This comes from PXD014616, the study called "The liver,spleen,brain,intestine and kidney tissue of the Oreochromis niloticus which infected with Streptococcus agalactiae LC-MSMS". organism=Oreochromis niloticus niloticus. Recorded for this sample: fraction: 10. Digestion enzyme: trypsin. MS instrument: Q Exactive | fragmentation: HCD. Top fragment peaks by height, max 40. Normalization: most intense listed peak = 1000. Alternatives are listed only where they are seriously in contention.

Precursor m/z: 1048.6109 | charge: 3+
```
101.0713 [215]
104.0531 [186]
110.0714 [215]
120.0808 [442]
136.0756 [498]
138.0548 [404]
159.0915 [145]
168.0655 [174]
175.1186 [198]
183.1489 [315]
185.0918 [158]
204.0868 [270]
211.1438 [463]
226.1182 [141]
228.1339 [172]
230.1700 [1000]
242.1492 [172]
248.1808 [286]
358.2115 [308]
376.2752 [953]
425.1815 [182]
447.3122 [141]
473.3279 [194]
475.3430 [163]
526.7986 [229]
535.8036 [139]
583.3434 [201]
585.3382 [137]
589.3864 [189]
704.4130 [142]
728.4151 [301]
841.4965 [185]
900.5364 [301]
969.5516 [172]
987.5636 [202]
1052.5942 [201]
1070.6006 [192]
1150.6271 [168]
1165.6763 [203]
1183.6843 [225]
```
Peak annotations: 376.2752 = y1; 475.3430 = y2; 589.3864 = y3; 704.4130 = y4; 900.5364 = y6; 987.5636 = y7; 1150.6271 = y8; 728.4151 = b5; 841.4965 = b6; 969.5516 = b7; 1070.6006 = b8; 1183.6843 = b9; 1052.5942 = b8-18; 1165.6763 = b9-18; 183.1489 = IP-28 internal; 185.0918 = SP internal; 211.1438 = IP internal; 228.1339 = NL internal; 242.1492 = LQ internal; 358.2115 = PLF internal; 585.3382 = PLFVQ internal; 101.0713 = Q immonium; 120.0808 = F immonium; 136.0756 = Y immonium; 230.1700 = cleaved tag
Peptide call: (tmt)-AEIANLQTIPLFVQLLYSPVDNVK(tmt)
Certainty: high, 99%
PTMs: a TMT 6/10/11-plex tag on the N-terminus and a TMT 6/10/11-plex tag on K24
Formula: C141[13C]8H241N31[15N]2O40
Theoretical neutral mass: 3142.8048 Da
Error: +1.9 ppm
Explained intensity: 71%
Bonds covered: 12 of 23
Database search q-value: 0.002
Protein: Junction plakoglobin a (JUP, I3KRC8)
Protein positions: 566-589
Protein's organism: Oreochromis niloticus
Measured neutral mass: 3142.811 Da
Order not shown by the fragments: A1-N5, P10-L16, P19-V20